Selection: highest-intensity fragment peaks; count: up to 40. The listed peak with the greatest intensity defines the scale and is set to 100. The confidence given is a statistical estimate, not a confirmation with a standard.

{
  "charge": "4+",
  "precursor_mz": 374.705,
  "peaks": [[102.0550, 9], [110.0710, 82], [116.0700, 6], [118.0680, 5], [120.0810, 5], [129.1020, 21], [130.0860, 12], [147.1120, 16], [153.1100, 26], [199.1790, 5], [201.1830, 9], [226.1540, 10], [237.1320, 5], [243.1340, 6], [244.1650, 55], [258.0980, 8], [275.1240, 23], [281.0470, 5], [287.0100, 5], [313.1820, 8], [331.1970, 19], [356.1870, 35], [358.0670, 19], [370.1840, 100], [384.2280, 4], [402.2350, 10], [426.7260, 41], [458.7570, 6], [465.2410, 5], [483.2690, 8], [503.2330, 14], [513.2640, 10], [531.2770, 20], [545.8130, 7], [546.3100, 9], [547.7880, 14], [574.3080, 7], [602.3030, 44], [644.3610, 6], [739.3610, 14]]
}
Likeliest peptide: HHLDVHLIEASPK
How sure: 99%
Lower-ranked matches: none in contention
Modifications: none; Formula: C67H106N20O19; Monoisotopic mass: 1494.7943 Da; Bonds covered: 10 of 12; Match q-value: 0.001
Peak labels: 147.1120 y(1)+ +K, 244.1650 y(2)+ +P, 331.1970 y(3)+ +S, 402.2350 y(4)+ +A, 531.2770 y(5)+ +E, 644.3610 y(6)+ +I, 275.1240 b(2)+ +HH, 503.2330 b(4)+ +LD, 602.3030 b(5)+ +V, 739.3610 b(6)+ +H, 370.1840 b(6)++, 426.7260 b(7)++ +L, 483.2690 b(8)++ +I, 547.7880 b(9)++ +E, 129.1020 y(1)-H2O+, 130.0860 y(1)-NH3+, 226.1540 y(2)-H2O+, 313.1820 y(3)-H2O+, 384.2280 y(4)-H2O+, 513.2640 y(5)-H2O+, 574.3080 b(10)-H2O++, 237.1320 internal VH, 243.1340 internal IE, 465.2410 internal HLDV, 102.0550 E immonium, 110.0710 H immonium

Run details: Experimental condition: organism: Phaeodactylum tricornutum; material: cells. The digest was prepared with trypsin. MS instrument: LTQ Orbitrap Velos.